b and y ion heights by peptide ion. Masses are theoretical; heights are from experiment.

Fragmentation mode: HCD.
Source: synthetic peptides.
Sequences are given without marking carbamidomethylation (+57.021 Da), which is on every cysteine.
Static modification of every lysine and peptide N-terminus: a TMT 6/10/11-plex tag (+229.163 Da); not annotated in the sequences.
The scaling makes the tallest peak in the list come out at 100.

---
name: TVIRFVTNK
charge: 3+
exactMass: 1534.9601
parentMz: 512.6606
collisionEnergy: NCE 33
productMz: [245.663, 296.187, 331.218, 350.239, 376.276, 423.774, 430.286, 473.308, 490.319, 497.306, 523.832, 543.370, 553.848, 580.853, 591.366, 603.382, 690.435, 837.503]
y: [1, 5, 7, 35, 17, 6, 20, 8, 22, 2, 3, 8, 3, 5, 36, 9, 100, 8]
label: ["y2²⁺", "y3²⁺", "b1", "b4²⁺", "y1", "b5²⁺", "b2", "b6²⁺", "y2", "y6²⁺", "b7²⁺", "b3", "y7²⁺", "b8²⁺", "y3", "y8²⁺", "y4", "y5"]

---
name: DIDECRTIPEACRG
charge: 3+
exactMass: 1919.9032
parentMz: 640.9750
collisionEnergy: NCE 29
productMz: [232.140, 345.155, 345.197, 458.281, 463.208, 509.745, 530.272, 560.269, 573.308, 592.251, 610.287, 616.811, 665.337, 674.808, 689.304, 702.351, 729.858, 732.322, 765.377, 788.864, 802.388, 845.392, 862.381, 903.435]
y: [2, 11, 12, 2, 18, 15, 3, 7, 55, 1, 100, 23, 2, 90, 34, 39, 26, 2, 11, 13, 5, 7, 2, 9]
label: ["y2", "y6²⁺", "b1", "b2", "y4", "b6²⁺", "y9²⁺", "b7²⁺", "b3", "y5", "y10²⁺", "b8²⁺", "b9²⁺", "y11²⁺", "y6", "b4", "b10²⁺", "y12²⁺", "b11²⁺", "y13²⁺", "y7", "b12²⁺", "b5", "y8"]

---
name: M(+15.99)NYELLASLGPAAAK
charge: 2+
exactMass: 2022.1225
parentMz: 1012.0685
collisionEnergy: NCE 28
productMz: [376.276, 377.206, 447.313, 491.249, 518.350, 654.312, 686.440, 743.461, 783.354, 856.545, 896.439, 943.577, 1009.523, 1014.615, 1080.560, 1127.699, 1167.592, 1240.783, 1280.676, 1337.697, 1369.825, 1532.889, 1646.932]
y: [79, 10, 38, 5, 27, 8, 58, 100, 25, 40, 24, 71, 33, 73, 25, 38, 17, 24, 8, 13, 17, 8, 11]
label: ["y1", "b1", "y2", "b2", "y3", "b3", "y5", "y6", "b4", "y7", "b5", "y8", "b6", "y9", "b7", "y10", "b8", "y11", "b9", "b10", "y12", "y13", "y14"]

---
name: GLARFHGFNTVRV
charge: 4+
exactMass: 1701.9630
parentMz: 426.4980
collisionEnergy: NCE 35
productMz: [118.086, 237.655, 274.187, 287.192, 304.519, 314.211, 323.526, 373.256, 387.745, 400.276, 410.563, 456.274, 474.303, 477.268, 484.785, 529.302, 558.319, 588.346, 615.341, 652.355, 735.415, 774.482, 792.436, 793.449]
y: [1, 1, 28, 7, 42, 49, 11, 23, 21, 8, 4, 42, 29, 2, 100, 1, 13, 40, 10, 2, 4, 2, 3, 2]
label: ["y1", "y4²⁺", "y2", "b1", "b6³⁺", "b4²⁺", "b7³⁺", "y3", "b5²⁺", "b2", "b9³⁺", "b6²⁺", "y4", "b11³⁺", "b7²⁺", "b12³⁺", "b8²⁺", "y5", "b9²⁺", "y11²⁺", "y6", "b5", "y7", "b12²⁺"]

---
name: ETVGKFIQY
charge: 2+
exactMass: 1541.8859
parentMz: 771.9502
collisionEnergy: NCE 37
productMz: [182.081, 310.140, 359.213, 460.260, 487.308, 542.324, 559.329, 560.842, 616.350, 617.384, 681.413, 927.550, 973.608, 984.572, 1083.640, 1120.677, 1184.688, 1233.761]
y: [3, 4, 64, 61, 59, 2, 38, 100, 24, 57, 35, 6, 6, 21, 7, 5, 11, 2]
label: ["y1", "y2", "b1", "b2", "b5²⁺", "y7²⁺", "b3", "b6²⁺", "b4", "b7²⁺", "b8²⁺", "y5", "b5", "y6", "y7", "b6", "y8", "b7"]

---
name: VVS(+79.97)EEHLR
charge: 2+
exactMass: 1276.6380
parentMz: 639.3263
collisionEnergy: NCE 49
productMz: [175.119, 288.203, 329.239, 425.262, 428.307, 554.305, 683.347]
y: [100, 20, 61, 36, 23, 13, 4]
label: ["y1", "y2", "b1", "y3", "b2", "y4", "y5"]

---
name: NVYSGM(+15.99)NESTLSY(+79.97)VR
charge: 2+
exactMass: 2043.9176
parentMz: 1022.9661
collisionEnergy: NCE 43
productMz: [175.119, 274.187, 344.213, 443.282, 517.217, 604.249, 606.345, 693.377, 717.333, 750.398, 818.381, 897.434, 905.413, 1034.455, 1148.498, 1441.683]
y: [39, 5, 100, 41, 5, 7, 23, 11, 7, 11, 7, 2, 10, 2, 3, 2]
label: ["y1", "y2", "b1", "b2", "y3", "y4", "b3", "b4", "y5", "b5", "y6", "b6", "y7", "y8", "y9", "b11"]

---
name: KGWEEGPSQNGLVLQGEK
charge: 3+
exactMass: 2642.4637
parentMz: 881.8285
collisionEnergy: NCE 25
productMz: [376.276, 544.811, 562.340, 690.398, 729.393, 786.415, 803.482, 814.925, 871.467, 902.551, 921.002, 977.544, 1041.573]
y: [20, 20, 80, 60, 20, 40, 80, 40, 100, 60, 100, 40, 20]
label: ["y1", "b5²⁺", "y3", "y4", "b9²⁺", "b10²⁺", "y5", "b11²⁺", "b12²⁺", "y6", "b13²⁺", "b14²⁺", "b15²⁺"]